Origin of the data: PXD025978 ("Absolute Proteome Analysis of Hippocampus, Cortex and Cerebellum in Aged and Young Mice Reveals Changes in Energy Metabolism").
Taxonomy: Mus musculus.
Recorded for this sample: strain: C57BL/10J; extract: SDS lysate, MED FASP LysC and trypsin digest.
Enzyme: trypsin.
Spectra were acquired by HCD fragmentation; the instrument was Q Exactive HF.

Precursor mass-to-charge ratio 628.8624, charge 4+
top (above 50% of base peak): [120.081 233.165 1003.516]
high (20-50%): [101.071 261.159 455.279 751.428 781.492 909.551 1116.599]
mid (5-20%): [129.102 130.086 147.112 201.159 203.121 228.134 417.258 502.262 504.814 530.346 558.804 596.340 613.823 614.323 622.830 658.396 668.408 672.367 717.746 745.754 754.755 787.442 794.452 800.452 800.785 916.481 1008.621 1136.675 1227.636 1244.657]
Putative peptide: LFTTVRPLIQVQLSEEQIRNK
ID confidence: firm
PTMs: none
Chemical formula: C112H190N32O33
Intensity explained: 79%
Protein match: Unconventional myosin-XVIIIa (Myo18a, Q9JMH9)
Position in protein: 1235-1255
Protein's organism: Mus musculus
Measured neutral mass: 2511.420 Da
Peaks accounted for: 101.071 = immonium Q; 120.081 = immonium F; 129.102 = y1-H2O; 130.086 = y1-NH3; 147.112 = y1; 228.134 = internal QV; 233.165 = a2; 261.159 = b2; 417.258 = y3; 502.262 = y8 2+; 530.346 = y4; 558.804 = y9 2+; 613.823 = y10-H2O 2+; 614.323 = y10-NH3 2+; 622.830 = y10 2+; 658.396 = y5; 672.367 = y11 2+; 717.746 = y18 3+; 751.428 = b19 3+; 787.442 = y6; 800.452 = y20 3+; 800.785 = y20 3+ isotope; 916.481 = y7; 1003.516 = y8; 1116.599 = y9; 1227.636 = y10-NH3; 1244.657 = y10